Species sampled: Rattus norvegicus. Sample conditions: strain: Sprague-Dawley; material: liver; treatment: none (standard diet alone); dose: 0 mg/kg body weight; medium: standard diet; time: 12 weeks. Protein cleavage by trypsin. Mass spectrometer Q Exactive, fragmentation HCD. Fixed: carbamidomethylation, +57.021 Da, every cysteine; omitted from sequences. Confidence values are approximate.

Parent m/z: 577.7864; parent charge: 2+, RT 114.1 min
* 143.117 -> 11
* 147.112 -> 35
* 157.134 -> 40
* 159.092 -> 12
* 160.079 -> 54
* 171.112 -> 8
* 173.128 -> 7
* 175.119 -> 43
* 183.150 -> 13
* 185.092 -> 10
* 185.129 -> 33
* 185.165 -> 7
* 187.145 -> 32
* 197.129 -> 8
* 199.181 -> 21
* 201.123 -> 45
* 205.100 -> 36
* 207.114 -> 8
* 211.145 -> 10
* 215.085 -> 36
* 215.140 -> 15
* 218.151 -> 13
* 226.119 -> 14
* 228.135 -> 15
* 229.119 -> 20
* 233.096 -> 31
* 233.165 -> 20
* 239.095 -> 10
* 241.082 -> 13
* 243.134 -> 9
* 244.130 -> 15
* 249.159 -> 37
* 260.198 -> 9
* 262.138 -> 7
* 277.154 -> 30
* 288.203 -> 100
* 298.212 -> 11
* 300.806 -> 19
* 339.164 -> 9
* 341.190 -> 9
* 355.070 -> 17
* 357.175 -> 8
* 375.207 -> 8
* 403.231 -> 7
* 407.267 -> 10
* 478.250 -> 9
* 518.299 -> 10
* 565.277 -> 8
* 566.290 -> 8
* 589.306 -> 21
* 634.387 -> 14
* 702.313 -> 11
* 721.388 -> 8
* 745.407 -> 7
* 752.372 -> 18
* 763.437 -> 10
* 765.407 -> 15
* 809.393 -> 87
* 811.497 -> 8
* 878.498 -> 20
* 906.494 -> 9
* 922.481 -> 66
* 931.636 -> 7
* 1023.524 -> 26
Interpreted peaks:
175.119	y1
288.203	y2
403.231	y3
589.306	y4
752.372	y5
809.393	y6
922.481	y7
1023.524	y8
233.096	b2
215.085	b2-H2O
205.100	a2
159.092	immonium W
Interpretation: MTLGYWDIR
Assignment confidence: confident
Close rivals: n/a
Monoisotopic mass: 1153.5590 Da
Backbone bonds with an ion: 8 of 8
Order taken from the database: none